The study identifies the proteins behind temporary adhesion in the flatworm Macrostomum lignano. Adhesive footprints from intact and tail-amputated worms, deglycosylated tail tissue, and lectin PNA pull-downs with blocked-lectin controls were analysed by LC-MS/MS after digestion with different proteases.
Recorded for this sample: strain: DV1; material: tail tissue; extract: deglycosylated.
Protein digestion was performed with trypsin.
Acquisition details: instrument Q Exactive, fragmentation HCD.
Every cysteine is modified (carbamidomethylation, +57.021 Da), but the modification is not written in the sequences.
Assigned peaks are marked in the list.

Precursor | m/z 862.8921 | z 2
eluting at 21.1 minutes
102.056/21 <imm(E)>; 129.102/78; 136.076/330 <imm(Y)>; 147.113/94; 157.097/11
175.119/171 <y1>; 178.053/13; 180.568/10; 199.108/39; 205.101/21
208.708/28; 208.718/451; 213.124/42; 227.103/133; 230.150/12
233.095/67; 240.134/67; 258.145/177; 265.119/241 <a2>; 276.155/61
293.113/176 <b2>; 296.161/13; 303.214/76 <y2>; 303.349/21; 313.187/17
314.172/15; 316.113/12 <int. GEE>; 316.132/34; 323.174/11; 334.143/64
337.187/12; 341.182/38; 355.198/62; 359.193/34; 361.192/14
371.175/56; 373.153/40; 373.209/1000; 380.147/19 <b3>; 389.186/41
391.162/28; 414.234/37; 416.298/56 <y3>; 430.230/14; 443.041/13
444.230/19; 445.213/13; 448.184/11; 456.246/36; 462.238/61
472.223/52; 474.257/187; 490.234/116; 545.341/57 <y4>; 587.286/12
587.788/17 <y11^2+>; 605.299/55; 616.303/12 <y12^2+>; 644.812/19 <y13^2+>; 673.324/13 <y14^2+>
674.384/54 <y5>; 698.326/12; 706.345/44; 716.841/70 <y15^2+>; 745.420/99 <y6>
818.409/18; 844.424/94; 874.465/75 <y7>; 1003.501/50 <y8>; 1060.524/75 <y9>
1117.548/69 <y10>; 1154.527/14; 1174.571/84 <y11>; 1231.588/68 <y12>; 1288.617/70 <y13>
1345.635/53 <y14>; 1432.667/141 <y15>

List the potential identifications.
YESGGGGGGEEAEEIKR
Probability correct: 0.99